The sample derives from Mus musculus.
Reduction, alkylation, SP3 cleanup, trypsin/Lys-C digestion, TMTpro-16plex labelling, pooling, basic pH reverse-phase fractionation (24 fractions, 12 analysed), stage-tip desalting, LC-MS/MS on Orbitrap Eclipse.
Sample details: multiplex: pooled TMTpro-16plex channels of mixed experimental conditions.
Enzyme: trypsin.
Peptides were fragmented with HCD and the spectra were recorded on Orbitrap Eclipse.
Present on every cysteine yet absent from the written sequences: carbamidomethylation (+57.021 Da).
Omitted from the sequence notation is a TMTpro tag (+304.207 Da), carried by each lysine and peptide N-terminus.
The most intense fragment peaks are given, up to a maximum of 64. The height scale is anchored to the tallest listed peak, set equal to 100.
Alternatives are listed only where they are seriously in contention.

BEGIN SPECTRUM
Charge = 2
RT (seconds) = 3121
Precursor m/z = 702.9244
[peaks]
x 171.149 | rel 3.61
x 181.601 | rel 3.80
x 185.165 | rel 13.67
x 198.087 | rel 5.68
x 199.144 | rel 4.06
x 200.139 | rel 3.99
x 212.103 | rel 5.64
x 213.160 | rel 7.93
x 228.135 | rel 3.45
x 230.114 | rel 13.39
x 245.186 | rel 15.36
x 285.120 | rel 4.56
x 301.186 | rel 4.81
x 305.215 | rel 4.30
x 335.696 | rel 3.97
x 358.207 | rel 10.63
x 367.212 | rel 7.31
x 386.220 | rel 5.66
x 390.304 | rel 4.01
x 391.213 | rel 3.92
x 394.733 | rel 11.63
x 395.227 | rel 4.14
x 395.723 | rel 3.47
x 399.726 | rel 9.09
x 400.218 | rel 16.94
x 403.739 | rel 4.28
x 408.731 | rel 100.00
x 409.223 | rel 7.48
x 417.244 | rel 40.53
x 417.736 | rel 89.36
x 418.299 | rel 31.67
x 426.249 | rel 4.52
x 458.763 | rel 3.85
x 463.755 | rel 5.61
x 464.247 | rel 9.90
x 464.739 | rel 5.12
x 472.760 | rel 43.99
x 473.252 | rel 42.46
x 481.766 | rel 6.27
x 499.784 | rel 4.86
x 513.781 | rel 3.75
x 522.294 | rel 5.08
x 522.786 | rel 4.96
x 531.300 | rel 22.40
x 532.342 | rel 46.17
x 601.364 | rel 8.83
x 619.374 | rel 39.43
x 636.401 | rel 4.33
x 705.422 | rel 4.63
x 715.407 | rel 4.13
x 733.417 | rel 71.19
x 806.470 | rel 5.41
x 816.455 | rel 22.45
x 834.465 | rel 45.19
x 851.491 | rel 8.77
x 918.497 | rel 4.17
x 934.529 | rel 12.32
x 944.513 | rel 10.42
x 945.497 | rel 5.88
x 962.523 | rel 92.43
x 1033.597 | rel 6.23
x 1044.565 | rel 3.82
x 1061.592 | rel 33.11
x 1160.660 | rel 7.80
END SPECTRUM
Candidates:
- LNSNTQVVLL 0.99
Elemental formula: C56[13C]7H110N14[15N]2O19 | Theoretical neutral mass: 1403.8309 Da | Mass error: +2.4 ppm | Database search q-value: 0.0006 | From protein: Eukaryotic initiation factor 4A-I (Eif4a1, P60843) | Species: Mus musculus | Peptide ends: one end was not made by the enzyme
Matched peaks: 245.186 = y2 | 418.299 = b1 | 532.342 = b2 | 619.374 = b3 | 733.417 = b4 | 834.465 = b5 | 962.523 = b6 | 1061.592 = b7 | 1160.660 = b8 | 601.364 = b3-H2O | 715.407 = b4-H2O | 816.455 = b5-H2O | 944.513 = b6-H2O | 945.497 = b6-NH3 | 1044.565 = b7-NH3 | 390.304 = a1 | 705.422 = a4 | 806.470 = a5 | 934.529 = a6 | 1033.597 = a7 | 171.149 = internal-VV-CO | 185.165 = internal-VL-CO | 199.144 = internal-VV | 200.139 = internal-QV-CO | 212.103 = internal-TQ-H2O | 213.160 = internal-VL | 228.135 = internal-QV | 230.114 = internal-TQ | 305.215 = tag ion